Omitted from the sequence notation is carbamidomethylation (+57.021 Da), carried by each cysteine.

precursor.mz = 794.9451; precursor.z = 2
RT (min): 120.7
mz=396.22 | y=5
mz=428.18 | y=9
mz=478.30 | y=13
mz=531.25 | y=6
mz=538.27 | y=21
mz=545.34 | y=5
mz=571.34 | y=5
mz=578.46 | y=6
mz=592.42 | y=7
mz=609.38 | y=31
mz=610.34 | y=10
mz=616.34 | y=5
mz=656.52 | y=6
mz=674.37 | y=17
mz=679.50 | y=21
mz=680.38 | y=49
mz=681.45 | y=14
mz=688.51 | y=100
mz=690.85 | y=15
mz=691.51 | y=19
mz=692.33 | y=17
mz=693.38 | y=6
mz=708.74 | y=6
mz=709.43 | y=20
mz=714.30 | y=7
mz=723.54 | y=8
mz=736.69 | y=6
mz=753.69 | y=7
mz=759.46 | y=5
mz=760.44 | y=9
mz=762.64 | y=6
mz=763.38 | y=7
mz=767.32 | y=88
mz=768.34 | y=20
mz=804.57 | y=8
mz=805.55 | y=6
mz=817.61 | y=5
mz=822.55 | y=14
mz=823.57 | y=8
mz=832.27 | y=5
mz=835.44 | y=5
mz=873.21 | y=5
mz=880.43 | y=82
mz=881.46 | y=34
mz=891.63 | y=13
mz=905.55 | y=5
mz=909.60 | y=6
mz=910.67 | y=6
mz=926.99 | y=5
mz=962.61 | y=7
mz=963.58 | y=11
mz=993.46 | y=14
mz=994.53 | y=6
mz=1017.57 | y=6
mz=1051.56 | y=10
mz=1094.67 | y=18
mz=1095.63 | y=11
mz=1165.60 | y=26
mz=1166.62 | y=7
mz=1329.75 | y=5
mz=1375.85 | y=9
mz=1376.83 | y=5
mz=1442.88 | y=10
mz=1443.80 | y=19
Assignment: VNPIATILSAAMM[Oxidation]LK
Confidence in the match: about even
Other contenders: VNPIATILSAAM[Oxidation]MLK - about even
Observed mass: 1587.876 Da
Fragment ions for the first candidate: 538.27 = y4, 609.38 = y5, 680.38 = y6, 767.32 = y7, 880.43 = y8, 993.46 = y9, 1094.67 = y10, 1165.60 = y11, 1375.85 = y13, 688.51 = y13^2+, 709.43 = b7, 822.55 = b8, 909.60 = b9, 1051.56 = b11, 1329.75 = b13, 1442.88 = b14, 679.50 = y13-H2O^2+, 478.30 = b5-NH3, 578.46 = b6-H2O, 691.51 = b7-H2O, 804.57 = b8-H2O, 891.63 = b9-H2O, 962.61 = b10-H2O, 963.58 = b10-NH3, 396.22 = a4, 610.34 = y5 iso1, 681.45 = y6 iso1, 768.34 = y7 iso1, 823.57 = b8 iso1, 881.46 = y8 iso1, 994.53 = y9 iso1, 1095.63 = y10 iso1, 1166.62 = y11 iso1, 1376.83 = y13 iso1

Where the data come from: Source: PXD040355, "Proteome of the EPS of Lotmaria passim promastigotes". Conditions of this sample: organism: Lotmaria passim; material: extracellular polymeric substances with extracellular vesicles from promastigotes; time: late-log phase; extract: 100,000 x g ultracentrifugation pellet, in-gel trypsin digest. Protein cleavage by trypsin. Instrument used: LTQ Orbitrap Velos. Fragmentation used: CID. MS2 resolution: low (0.5 m/z tolerance).